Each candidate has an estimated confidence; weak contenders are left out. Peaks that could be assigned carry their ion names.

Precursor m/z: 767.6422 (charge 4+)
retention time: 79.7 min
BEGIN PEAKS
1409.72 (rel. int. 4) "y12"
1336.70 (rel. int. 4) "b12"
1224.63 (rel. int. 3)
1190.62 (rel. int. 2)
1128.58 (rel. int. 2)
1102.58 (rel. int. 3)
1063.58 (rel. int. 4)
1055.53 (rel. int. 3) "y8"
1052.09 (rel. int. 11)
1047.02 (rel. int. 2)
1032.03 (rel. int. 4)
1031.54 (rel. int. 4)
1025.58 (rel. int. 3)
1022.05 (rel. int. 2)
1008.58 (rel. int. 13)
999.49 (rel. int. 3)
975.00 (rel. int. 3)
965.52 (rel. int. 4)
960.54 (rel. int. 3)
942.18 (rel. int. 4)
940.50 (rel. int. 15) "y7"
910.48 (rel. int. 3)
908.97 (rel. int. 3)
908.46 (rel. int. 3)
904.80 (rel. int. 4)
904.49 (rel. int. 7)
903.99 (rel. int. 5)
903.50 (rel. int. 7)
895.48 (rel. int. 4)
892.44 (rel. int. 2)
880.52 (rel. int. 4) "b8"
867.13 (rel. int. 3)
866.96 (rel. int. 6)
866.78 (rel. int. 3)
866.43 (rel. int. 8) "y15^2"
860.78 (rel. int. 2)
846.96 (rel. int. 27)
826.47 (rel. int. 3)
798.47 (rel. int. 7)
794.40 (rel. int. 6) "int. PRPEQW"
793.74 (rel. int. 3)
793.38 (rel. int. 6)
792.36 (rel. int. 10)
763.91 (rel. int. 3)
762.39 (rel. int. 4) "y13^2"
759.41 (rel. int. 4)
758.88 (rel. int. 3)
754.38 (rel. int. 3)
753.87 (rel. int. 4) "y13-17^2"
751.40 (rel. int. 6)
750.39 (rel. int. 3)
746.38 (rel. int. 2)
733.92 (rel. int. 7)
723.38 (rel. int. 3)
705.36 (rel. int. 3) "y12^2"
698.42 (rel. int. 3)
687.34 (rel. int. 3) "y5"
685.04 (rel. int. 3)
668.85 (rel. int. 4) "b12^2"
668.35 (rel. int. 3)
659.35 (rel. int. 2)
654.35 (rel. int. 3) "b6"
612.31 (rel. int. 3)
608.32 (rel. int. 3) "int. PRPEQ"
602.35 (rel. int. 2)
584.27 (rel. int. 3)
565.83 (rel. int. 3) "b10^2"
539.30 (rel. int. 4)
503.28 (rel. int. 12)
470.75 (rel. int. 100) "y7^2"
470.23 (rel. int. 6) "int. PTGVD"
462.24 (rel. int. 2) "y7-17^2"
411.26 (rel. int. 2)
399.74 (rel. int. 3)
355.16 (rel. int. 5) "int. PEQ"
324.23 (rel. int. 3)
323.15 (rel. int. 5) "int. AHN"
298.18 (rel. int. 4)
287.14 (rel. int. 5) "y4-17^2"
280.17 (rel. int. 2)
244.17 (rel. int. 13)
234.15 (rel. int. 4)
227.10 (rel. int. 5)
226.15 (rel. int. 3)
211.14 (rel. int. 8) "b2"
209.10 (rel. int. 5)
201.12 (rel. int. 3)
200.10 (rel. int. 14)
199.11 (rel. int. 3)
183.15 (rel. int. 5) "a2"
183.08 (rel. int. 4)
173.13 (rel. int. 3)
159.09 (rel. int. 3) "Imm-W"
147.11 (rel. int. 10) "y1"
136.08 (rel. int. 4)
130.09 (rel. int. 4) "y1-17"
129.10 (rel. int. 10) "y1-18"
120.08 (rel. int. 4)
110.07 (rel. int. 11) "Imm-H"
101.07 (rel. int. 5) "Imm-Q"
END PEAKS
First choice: IPEQSVLLLHAC(+31.99)AHNPTGVDPRPEQWK
Match confidence: 35%

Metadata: This sample is of Mus musculus origin. Experimental condition: strain: C57BL/10J; extract: SDS lysate, MED FASP LysC and trypsin digest. Protease used: trypsin. The spectra come from Q Exactive HF, and fragmentation was by HCD.